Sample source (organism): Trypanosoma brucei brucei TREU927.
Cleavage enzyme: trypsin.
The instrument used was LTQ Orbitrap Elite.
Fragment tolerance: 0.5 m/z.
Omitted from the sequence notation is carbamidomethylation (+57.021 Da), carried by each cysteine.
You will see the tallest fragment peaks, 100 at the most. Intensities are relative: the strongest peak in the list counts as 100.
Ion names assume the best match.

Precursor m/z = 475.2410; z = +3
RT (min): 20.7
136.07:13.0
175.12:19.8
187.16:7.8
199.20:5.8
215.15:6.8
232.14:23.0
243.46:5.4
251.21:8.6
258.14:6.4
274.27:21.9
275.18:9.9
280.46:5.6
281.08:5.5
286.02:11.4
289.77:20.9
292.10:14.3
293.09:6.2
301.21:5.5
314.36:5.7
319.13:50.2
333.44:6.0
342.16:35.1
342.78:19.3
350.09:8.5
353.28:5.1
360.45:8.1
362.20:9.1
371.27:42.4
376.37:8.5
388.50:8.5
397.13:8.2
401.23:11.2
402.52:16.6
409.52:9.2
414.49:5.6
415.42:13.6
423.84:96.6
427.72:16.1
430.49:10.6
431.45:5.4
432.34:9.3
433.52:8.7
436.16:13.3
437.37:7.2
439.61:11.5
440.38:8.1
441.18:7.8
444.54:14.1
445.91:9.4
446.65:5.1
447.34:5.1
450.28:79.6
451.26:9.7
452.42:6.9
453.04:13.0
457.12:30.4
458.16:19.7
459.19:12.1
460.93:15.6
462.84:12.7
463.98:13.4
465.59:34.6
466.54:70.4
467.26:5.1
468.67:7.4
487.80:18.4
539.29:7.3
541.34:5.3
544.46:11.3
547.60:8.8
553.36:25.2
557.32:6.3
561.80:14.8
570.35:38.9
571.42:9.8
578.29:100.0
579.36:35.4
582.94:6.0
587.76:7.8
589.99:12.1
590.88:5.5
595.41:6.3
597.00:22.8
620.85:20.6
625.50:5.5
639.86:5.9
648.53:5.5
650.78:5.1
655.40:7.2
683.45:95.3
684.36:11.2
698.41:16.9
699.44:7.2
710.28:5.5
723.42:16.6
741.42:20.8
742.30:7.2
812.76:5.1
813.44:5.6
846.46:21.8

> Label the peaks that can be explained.
y1 at 175.12, y2 at 232.14, y3 at 319.13, y4 at 450.28, y5 at 578.29, y5^2 at 289.77, y6 at 741.42, y6^2 at 371.27, y7^2 at 427.72, b5 at 570.35, b6 at 683.45, b6^2 at 342.16, b7 at 846.46, b7^2 at 423.84, b8^2 at 487.80, y2-17 at 215.15, b9-18^2 at 544.46, b9^2 or b5-17 at 553.36, b10^2 or y10-18^2 at 597.00, imm(Y) at 136.07, y4+i at 451.26, b5+i at 571.42, y5+i at 579.36, b6+i at 684.36, y6+i at 742.30

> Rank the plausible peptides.
RGDLQLYQMSGR
Chance of being right: 99%

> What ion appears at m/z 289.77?
The ion at m/z 289.77 is y5^2, corresponding to the last 5 residues (QMSGR), charge 2+.

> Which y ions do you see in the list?
y1, y2, y3, y4, y5, y6 and y7.

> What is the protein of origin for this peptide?
Uncharacterized protein (Tb10.61.0430, Q387S8), residues 99 to 110.